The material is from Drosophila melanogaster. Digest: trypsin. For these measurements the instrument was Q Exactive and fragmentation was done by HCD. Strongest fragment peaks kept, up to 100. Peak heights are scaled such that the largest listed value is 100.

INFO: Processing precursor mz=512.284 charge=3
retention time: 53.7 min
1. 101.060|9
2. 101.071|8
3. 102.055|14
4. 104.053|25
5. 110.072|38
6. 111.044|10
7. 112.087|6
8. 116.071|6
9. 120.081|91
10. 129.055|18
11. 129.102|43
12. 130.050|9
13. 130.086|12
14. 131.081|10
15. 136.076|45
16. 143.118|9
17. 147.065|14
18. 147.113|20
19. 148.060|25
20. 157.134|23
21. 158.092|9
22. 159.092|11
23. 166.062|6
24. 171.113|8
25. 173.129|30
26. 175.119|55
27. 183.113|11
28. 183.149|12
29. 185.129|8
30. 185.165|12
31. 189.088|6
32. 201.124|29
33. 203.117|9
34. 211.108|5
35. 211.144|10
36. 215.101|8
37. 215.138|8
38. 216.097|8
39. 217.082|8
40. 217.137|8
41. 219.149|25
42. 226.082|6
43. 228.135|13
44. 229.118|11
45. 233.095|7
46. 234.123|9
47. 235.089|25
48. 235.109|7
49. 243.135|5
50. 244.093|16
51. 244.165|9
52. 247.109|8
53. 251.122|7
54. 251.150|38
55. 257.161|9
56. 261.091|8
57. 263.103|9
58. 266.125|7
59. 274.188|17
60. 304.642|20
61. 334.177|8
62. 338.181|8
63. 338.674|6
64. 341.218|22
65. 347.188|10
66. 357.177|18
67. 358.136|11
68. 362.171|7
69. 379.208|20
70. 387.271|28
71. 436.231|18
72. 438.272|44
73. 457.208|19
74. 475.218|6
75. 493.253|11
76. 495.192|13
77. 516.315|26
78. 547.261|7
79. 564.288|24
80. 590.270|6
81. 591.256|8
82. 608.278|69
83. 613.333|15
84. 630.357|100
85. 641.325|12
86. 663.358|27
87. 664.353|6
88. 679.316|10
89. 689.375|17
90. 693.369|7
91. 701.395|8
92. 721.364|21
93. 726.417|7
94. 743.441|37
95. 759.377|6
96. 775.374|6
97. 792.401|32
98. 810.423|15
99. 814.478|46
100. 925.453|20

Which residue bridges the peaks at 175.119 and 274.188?
They sit 99.069 apart, and that matches valine (V) (residue mass 99.068).

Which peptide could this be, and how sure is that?
LHQNDIAINELVR
Match probability: 99%
Alternative assignments: none found

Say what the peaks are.
101.07 is Imm-Q; 102.06 is Imm-E; 110.07 is Imm-H; 112.09 is Imm-R-NH3; 158.09 is y1-NH3; 175.12 is y1; 251.15 is b2; 257.16 is y2-NH3; 274.19 is y2; 304.64 is b5²⁺; 357.18 is int(INE); 358.14 is int(QND); 379.21 is b3; 387.27 is y3; 493.25 is b4; 495.19 is int(HQND); 516.32 is y4; 590.27 is b5-H2O; 591.26 is b5-NH3; 608.28 is b5; 613.33 is y5-NH3; 630.36 is y5; 693.37 is a6; 721.36 is b6; 726.42 is y6-NH3; 743.44 is y6; 775.37 is b7-NH3; 792.40 is b7; 814.48 is y7